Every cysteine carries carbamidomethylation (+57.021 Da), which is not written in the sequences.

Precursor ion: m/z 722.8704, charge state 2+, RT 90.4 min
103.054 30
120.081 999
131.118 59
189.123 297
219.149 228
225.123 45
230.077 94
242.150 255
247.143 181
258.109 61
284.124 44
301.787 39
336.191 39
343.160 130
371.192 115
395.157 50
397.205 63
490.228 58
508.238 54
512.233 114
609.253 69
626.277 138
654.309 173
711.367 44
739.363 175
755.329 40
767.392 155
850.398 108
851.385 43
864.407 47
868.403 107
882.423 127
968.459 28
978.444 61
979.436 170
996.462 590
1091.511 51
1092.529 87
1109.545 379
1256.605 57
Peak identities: y2 +VA 189.12, y3 +F 336.19, b2 +LQ 242.15, b3 +E 371.19, b6 +PDA 654.31, b7 +L 767.39, b8 +D 882.42, b9 +N 996.46, b10 +I 1109.55, b11 +F 1256.61, b2-NH3 225.12, b8-H2O 864.41, b9-H2O 978.44, b9-NH3 979.44, b10-NH3 1092.53, int(FV-CO) 219.15, int(DN) 230.08, int(FV) 247.14, int(QE) 258.11, int(PDA) 284.12, int(LDN) 343.16, int(PDAL) 397.21, int(DNIF) 490.23, int(PDALD) 512.23, int(PDALDN) 626.28, Imm-F 120.08
Best hit: LQEPDALDNIFVA, probability 0.99
Elemental formula: C65H101N15O22; Share of listed intensity explained: 84%; Backbone bonds with an ion: 8 of 12; Protein: Metallo-beta-lactamase domain-containing protein (SMACR_07719, A0A8S8ZB48); Protein positions: 317-329; Taxon: Sordaria macrospora; Residues whose order the peaks leave open: L1-Q2, P4-A6, V12-A13

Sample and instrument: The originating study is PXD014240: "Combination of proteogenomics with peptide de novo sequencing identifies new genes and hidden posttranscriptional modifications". The sample under study is from Sordaria macrospora. Sample details: strain: R19027 (wild type); genotype: wild type; genome: PRJNA391581; material: mycelium; time: 7 days; medium: BMM liquid medium; method: trypsin digestion, pH 8. Proteins were digested with trypsin.